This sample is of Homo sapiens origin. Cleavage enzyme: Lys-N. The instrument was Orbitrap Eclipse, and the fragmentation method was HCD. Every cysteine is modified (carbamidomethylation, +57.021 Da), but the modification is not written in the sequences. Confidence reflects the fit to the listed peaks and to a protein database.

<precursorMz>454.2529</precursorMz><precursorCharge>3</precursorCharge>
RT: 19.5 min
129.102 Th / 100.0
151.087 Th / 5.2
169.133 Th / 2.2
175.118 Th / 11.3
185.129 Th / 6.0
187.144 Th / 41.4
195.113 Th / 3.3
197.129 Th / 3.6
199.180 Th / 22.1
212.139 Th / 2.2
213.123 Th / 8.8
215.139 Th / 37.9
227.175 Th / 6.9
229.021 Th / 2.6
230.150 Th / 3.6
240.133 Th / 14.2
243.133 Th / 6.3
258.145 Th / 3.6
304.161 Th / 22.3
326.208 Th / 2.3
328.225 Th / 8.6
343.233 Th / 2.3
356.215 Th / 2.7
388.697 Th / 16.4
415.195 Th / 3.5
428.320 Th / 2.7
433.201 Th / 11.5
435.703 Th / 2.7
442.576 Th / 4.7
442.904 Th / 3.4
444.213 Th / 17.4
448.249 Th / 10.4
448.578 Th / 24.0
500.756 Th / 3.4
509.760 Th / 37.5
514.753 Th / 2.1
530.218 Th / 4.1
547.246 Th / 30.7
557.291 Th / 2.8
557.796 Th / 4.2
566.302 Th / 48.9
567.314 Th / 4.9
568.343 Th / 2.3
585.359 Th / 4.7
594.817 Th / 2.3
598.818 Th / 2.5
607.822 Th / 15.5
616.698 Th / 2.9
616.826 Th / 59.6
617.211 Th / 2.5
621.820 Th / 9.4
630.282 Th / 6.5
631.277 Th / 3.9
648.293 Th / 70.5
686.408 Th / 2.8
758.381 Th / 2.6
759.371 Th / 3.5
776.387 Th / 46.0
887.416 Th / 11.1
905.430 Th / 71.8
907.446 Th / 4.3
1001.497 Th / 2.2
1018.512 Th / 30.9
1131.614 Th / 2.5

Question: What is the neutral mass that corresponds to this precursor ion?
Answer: It comes to 1359.737 Da, via (m/z − 1.00728) × 3.

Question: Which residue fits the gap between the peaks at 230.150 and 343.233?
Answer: Subtraction gives 113.083, which matches the residue mass of leucine or isoleucine (L/I) (113.084).

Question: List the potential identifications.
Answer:
* KTLIEKTNEER: almost certain, 99%

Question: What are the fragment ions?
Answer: 905.430 -> y7, 648.293 -> y5, 616.826 -> y10++, 566.302 -> y9++, 776.387 -> y6, 187.144 -> int. TL-CO, 215.139 -> int. TL, 509.760 -> y8++, 1018.512 -> y8, 547.246 -> y4, 448.578 -> p-NH3+++, 304.161 -> y2, 199.180 -> int. LI-CO, 444.213 -> y7-H2O++, 388.697 -> y6++, 607.822 -> y10-H2O++, 240.133 -> int. EK-H2O, 433.201 -> y3, 175.118 -> y1, 887.416 -> y7-H2O, 448.249 -> p-H2O+++, 213.123 -> b2-NH3, 328.225 -> int. TLI, 227.175 -> int. LI, 630.282 -> y5-H2O, 243.133 -> int. IE, 585.359 -> b5, 530.218 -> y4-NH3, 230.150 -> b2, 197.129 -> int. TL-H2O, 258.145 -> int. EK, 415.195 -> y3-H2O, 500.756 -> y8-H2O++, 557.291 -> y9-H2O++, 356.215 -> int. LIE, 758.381 -> y6-H2O, 343.233 -> b3, 326.208 -> b3-NH3, 212.139 -> b2-H2O